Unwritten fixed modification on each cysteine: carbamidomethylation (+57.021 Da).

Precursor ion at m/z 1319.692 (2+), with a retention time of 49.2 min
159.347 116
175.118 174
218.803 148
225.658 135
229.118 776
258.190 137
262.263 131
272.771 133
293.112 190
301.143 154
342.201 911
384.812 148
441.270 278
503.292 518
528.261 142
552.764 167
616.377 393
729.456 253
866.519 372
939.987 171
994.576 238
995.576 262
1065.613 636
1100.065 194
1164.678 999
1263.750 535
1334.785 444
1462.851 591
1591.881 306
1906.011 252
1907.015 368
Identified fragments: y11+ (1164.678); b3+ (342.201); b2+ (229.118); y10+ (1065.613); y15+ (1462.851); y12+ (1263.750); y5+ (503.292); y13+ (1334.785); y6+ (616.377); y8+ (866.519); y19+ iso1 (1907.015); y16+ (1591.881); b4+ (441.270); y9+ iso1 (995.576); y7+ (729.456); y19+ (1906.011); y9+ (994.576); internal YE (293.112); y1+ (175.118)
Top hit: VELVYEGEQEGAAVVAQHLIGSAIR
P(correct): 0.99
Other possibilities: n/a
Modifications: none
Matched intensity: 83%
Backbone bonds with an ion: 16 of 24
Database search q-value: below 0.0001
Taxon: Flavobacterium johnsoniae
Residues whose order the peaks leave open: V1-E2, Y5-E6, G7-Q9, G11-A12, G21-I24

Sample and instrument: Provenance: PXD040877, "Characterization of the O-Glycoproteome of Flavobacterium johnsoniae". Taxonomy: Flavobacterium johnsoniae UW101. Recorded for this sample: strain: UW101; extract: SDS-PAGE gel bands, trypsin digest. The peptides result from digestion with trypsin. Note that the instrument was Orbitrap Fusion Lumos.